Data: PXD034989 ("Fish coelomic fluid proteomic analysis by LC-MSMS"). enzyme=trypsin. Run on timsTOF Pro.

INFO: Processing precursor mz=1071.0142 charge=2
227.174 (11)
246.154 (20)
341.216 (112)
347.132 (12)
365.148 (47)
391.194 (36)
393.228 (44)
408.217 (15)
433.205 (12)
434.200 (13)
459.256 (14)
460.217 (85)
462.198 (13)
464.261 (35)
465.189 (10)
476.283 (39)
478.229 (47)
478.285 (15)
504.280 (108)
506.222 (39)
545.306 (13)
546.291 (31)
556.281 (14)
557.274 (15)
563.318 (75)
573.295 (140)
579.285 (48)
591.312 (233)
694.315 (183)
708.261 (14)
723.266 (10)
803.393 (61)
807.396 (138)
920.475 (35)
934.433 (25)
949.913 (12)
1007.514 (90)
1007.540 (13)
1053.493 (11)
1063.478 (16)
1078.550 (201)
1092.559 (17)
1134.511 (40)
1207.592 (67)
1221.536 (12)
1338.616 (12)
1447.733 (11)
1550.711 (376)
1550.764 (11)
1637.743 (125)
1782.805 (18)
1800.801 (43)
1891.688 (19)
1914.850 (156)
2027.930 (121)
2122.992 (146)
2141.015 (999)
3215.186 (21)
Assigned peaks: 227.17 b2 | 246.15 y2 | 341.22 b3 | 391.19 internal-LNY | 393.23 y3 | 462.20 internal-NYSP | 464.26 y4 | 476.28 a4 | 478.23 internal-LNYS | 504.28 b4 | 563.32 a5 | 573.30 b5-18 | 579.29 y5 | 591.31 b5 | 694.32 y6 | 803.39 b7 | 807.40 y7 | 920.48 y8 | 934.43 b8 | 1007.51 y9 | 1063.48 b9 | 1078.55 y10 | 1134.51 b10 | 1207.59 y11 | 1221.54 b11 | 1338.62 y12 | 1550.71 y14 | 1637.74 y15 | 1782.81 y16-18 | 1800.80 y16 | 1914.85 y17 | 2027.93 y18 | 2141.02 precursor
Sequence: ILNYSPDMEASLIDDAFAR [99%]
Modified residues: none | Chemical formula: C94H145N23O32S | Mass error: -0.4 ppm | Explained intensity: 85% | Bonds covered: 16 of 18 | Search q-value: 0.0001 | Observed mass: 2140.014 Da | Order not shown by the fragments: P6-D7, A18-R19